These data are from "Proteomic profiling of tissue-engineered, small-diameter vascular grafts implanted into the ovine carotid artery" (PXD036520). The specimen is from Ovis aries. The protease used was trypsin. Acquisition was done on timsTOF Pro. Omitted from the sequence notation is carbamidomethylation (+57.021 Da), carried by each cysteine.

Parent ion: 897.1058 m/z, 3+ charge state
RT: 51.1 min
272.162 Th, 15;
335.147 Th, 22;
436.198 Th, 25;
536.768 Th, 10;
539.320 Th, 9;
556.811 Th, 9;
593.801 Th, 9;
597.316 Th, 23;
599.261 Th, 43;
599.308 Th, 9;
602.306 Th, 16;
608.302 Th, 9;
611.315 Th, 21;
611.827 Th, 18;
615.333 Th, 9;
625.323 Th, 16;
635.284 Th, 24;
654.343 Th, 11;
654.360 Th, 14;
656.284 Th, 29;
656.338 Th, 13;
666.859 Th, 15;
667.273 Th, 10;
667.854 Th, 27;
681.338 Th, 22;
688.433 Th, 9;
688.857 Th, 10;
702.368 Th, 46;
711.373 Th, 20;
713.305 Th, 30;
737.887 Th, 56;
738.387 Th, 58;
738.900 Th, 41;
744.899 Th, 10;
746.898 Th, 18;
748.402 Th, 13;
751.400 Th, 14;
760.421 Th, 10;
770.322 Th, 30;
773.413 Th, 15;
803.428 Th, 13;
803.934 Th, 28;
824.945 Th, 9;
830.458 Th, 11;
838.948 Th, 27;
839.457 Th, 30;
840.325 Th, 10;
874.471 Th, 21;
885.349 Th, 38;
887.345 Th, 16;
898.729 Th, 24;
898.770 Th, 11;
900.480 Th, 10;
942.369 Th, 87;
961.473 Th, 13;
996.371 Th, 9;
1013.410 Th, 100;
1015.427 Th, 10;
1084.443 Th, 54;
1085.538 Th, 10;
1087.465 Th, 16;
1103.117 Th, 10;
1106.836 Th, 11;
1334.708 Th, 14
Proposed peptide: ASTSPDRVFFLLSALAAGDGGGYTCR (confidence 0.99)
Monoisotopic mass: 2688.2966 Da; Mass error: -0.4 ppm; Cleavages seen: 15 of 25; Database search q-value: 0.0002; Residues whose order the peaks leave open: A1-F9, F10-L11, C25-R26
Ions assigned:
ion	m/z
internal LSA	272.162
y2	335.147
y3	436.198
y4	599.261
b11-H2O 2+	602.306
b11 2+	611.315
y5	656.284
b12 2+	667.854
b13-H2O 2+	702.368
b13 2+	711.373
y6	713.305
b14-H2O 2+	737.887
b14-NH3 2+	738.387
b14 2+	746.898
y7	770.322
b15 2+	803.428
b16 2+	838.948
b16 2+ 13C	839.457
b17 2+	874.471
y8	885.349
y9	942.369
b9	961.473
y10-NH3	996.371
y10	1013.410
y11	1084.443
b12	1334.708